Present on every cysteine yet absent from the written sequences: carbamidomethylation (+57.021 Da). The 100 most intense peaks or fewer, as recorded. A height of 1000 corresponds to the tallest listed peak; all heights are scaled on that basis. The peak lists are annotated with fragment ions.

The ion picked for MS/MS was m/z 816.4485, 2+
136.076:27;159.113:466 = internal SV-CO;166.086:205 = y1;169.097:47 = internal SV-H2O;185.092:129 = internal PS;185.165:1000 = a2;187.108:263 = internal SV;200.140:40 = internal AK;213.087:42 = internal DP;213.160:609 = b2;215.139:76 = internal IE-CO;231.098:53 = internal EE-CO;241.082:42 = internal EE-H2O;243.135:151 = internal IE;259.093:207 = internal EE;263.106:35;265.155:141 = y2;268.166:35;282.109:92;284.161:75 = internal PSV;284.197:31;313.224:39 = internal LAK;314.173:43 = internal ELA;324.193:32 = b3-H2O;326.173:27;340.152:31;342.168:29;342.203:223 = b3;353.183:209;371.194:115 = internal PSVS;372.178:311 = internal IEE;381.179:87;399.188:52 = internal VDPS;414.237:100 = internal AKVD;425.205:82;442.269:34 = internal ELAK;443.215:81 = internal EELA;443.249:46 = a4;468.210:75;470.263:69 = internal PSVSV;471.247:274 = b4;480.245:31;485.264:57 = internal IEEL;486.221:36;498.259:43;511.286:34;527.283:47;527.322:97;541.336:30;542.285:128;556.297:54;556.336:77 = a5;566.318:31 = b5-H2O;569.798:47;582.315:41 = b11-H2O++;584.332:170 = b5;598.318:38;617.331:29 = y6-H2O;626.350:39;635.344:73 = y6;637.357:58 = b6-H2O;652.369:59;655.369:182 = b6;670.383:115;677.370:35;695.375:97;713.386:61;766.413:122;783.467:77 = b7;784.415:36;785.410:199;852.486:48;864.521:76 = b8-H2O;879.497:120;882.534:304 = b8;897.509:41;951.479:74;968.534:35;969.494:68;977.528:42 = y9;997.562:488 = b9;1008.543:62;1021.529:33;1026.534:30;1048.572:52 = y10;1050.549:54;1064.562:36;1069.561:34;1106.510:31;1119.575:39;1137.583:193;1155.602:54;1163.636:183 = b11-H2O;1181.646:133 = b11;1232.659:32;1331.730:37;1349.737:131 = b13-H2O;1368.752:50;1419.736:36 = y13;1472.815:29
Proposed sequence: VIEELAKVDPSVSVF
Chance of being right: 99%
Not ruled out: nothing close
Elemental formula: C75H122N16O24
Explained intensity: 69%
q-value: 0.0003
From protein: Short/branched chain specific acyl-CoA dehydrogenase, mitochondrial (acdh-3, O44549)
Species: Caenorhabditis elegans
Measured neutral mass: 1630.882 Da
Order not shown by the fragments: V1-I2, P10-S11, V12-S13

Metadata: The sample derives from Caenorhabditis elegans. Sample details: strain: syp-4::ha(ie29); gfp::cosa-1(meIs8); genotype: HA-tagged SYP-4, GFP-tagged COSA-1; material: meiotic nuclei from germline; time: young adult (48 hours after L1); medium: peptone-enriched nematode growth medium with E. coli OP50; treatment: bait: anti-HA antibody (SYP-4::HA); extract: anti-HA immunoprecipitation, in-gel digestion. Proteolysis was carried out with chymotrypsin.